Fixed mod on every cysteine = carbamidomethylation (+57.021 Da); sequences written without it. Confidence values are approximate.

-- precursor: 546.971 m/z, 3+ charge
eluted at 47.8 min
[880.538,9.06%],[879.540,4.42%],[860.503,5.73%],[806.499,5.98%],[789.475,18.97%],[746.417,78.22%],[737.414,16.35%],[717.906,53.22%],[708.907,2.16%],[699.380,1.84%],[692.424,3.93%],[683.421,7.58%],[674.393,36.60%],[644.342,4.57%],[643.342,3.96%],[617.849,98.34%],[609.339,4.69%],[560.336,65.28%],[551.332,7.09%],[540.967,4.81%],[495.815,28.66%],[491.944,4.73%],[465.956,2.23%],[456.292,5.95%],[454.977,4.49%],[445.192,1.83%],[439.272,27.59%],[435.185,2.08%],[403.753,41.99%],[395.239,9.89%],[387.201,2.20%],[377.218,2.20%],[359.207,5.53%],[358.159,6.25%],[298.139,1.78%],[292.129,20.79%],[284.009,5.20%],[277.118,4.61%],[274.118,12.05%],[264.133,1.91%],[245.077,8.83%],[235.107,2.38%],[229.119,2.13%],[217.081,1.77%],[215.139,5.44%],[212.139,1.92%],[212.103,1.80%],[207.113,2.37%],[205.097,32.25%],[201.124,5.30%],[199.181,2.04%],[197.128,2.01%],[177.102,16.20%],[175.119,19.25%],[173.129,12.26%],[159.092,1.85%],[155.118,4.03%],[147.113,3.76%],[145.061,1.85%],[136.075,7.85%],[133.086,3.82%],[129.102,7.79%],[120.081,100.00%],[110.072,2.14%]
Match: FGSLDELAPPRPLAR
Estimated probability: 0.99
Other candidates: nothing close
Modified residues: none
Monoisotopic mass: 1637.8889 Da
Explained intensity: 87%
Backbone bonds with an ion: 10 of 14
Protein: NUAK family SNF1-like kinase 2 (NUAK2, Q9H093)
Location: 521-535
Species: Homo sapiens
Measured neutral mass: 1637.891 Da
Peaks accounted for:
  120.081 imm. F
  145.061 internal GS
  173.129 internal SL-CO
  175.119 y1
  177.102 a2
  201.124 internal SL
  205.097 b2
  217.081 internal DE-CO
  229.119 internal LD
  245.077 internal DE
  264.133 a3
  274.118 b3-H2O
  292.129 b3
  358.159 internal LDE
  387.201 b4-H2O
  395.239 y7-NH3++
  403.753 y7++
  439.272 y8++
  445.192 internal SLDE
  456.292 y4
  495.815 y9++
  540.967 precursor-H2O+++
  551.332 y10-H2O++
  560.336 y10++
  609.339 y11-NH3++
  617.849 y11++
  674.393 y12++
  692.424 y6-NH3
  708.907 y13-H2O++
  717.906 y13++
  737.414 y14-H2O++
  746.417 y14++
  789.475 y7-NH3
  806.499 y7
  860.503 y8-NH3

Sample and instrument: Sample origin: Homo sapiens. The peptide ions were fragmented by HCD.